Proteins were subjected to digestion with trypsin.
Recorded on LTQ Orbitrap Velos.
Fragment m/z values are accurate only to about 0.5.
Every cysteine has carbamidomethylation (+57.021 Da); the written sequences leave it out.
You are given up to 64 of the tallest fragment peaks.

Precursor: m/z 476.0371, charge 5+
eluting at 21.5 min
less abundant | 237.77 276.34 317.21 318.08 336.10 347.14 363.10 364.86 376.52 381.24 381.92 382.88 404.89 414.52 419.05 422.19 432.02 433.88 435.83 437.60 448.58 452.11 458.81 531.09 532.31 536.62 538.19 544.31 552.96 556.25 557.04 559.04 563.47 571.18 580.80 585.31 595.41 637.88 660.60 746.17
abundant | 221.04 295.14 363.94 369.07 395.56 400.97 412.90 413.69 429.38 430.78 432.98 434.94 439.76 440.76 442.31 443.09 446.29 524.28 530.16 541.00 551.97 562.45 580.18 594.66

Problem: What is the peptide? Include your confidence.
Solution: SEHLKPPPGNCGFEHSKPTTR, probability 0.99

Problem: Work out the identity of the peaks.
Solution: 276.34 -> y2 +TR, 660.60 -> y11++, 746.17 -> y13++ +GN, 530.16 -> y14+++ +P, 562.45 -> y15+++ +P, 595.41 -> b5, 395.56 -> b7++ +PP, 637.88 -> b12++

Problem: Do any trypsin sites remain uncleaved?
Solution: Count: 0.

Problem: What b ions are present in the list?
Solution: b5, b7 and b12.

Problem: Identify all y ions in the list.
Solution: y2, y11, y13, y14 and y15.